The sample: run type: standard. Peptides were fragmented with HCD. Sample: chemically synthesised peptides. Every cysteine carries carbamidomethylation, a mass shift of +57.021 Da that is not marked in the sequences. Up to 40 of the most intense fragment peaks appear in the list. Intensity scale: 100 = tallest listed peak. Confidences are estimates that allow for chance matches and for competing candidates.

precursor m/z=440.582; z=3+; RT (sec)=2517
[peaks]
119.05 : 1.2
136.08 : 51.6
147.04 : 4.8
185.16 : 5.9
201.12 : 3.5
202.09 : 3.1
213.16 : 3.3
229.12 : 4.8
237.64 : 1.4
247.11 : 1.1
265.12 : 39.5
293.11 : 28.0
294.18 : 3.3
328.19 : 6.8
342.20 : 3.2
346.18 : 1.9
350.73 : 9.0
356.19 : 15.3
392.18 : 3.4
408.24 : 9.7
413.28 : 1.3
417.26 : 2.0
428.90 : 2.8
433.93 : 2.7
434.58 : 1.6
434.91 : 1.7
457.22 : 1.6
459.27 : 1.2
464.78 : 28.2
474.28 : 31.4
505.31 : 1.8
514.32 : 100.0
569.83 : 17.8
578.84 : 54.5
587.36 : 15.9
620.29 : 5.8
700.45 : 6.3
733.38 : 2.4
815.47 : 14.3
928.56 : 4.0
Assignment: YEVLDLLGNRK
Certainty: firm
Chemical formula: C59H98N16O18
Share of listed intensity explained: 93%
Bonds covered: 8 of 10
Stretches of unproven order: N9-K11
Interpreted peaks: {"imm Y": 136.08, "internal-VL-CO": 185.16, "internal-EV-CO": 201.12, "internal-VL": 213.16, "internal-EV": 229.12, "y(4)++": 237.64, "a(2)": 265.12, "b(2)": 293.11, "y(5)++": 294.18, "internal-VLD": 328.19, "internal-EVL": 342.20, "y(6)++": 350.73, "b(3)": 392.18, "y(7)++": 408.24, "y(3)": 417.26, "p-H2O+++": 434.58, "p-NH3+++": 434.91, "y(8)++": 464.78, "y(4)": 474.28, "y(9)-H2O++": 505.31, "y(9)++": 514.32, "y(10)-H2O++": 569.83, "y(10)++": 578.84, "y(5)": 587.36, "b(5)": 620.29, "y(6)": 700.45, "b(6)": 733.38, "y(7)": 815.47, "y(8)": 928.56}